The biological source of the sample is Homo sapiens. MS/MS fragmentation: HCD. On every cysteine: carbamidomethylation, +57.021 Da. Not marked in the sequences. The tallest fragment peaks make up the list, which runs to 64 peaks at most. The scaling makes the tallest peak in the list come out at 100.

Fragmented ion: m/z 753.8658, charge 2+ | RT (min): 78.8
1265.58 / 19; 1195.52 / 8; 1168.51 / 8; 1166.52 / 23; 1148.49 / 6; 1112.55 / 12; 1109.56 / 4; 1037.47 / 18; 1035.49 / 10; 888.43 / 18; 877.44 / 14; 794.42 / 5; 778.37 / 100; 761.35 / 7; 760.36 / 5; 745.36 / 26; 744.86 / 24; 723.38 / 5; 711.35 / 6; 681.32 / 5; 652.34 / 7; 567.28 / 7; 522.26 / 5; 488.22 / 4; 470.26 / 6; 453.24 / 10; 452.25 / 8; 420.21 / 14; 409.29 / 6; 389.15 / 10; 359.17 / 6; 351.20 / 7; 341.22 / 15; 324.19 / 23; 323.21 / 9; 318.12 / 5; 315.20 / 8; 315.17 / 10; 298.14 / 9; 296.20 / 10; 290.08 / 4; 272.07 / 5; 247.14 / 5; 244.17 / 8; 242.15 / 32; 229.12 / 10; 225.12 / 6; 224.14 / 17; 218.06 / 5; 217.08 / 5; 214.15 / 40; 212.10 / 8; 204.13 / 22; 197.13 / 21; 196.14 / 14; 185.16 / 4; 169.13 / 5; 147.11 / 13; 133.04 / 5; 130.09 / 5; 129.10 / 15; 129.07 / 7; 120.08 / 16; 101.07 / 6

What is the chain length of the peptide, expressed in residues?
Residues: 13.

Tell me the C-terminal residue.
Lysine (K)

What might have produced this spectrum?
QLVECVPNFSEGK
Assignment confidence: very strong

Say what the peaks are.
[(147.11, "y1"), (204.13, "y2"), (420.21, "y4"), (567.28, "y5"), (681.32, "y6"), (778.37, "y7"), (877.44, "y8"), (1037.47, "y9"), (1166.52, "y10"), (1265.58, "y11"), (242.15, "b2"), (341.22, "b3"), (470.26, "b4"), (129.10, "y1-H2O"), (130.09, "y1-NH3"), (315.17, "y3-H2O"), (760.36, "y7-H2O"), (761.35, "y7-NH3"), (1148.49, "y10-H2O"), (224.14, "b2-H2O"), (225.12, "b2-NH3"), (323.21, "b3-H2O"), (324.19, "b3-NH3"), (452.25, "b4-H2O"), (453.24, "b4-NH3"), (711.35, "b6-H2O"), (101.07, "a1"), (214.15, "a2"), (744.86, "prec-H2O++"), (745.36, "prec-NH3++"), (169.13, "internal VP-CO"), (197.13, "internal VP"), (212.10, "internal PN"), (217.08, "internal SE"), (229.12, "internal VE"), (272.07, "internal EC-H2O"), (290.08, "internal EC"), (359.17, "internal PNF"), (389.15, "internal VEC"), (488.22, "internal VECV"), (120.08, "F immonium"), (133.04, "C(cam) immonium")]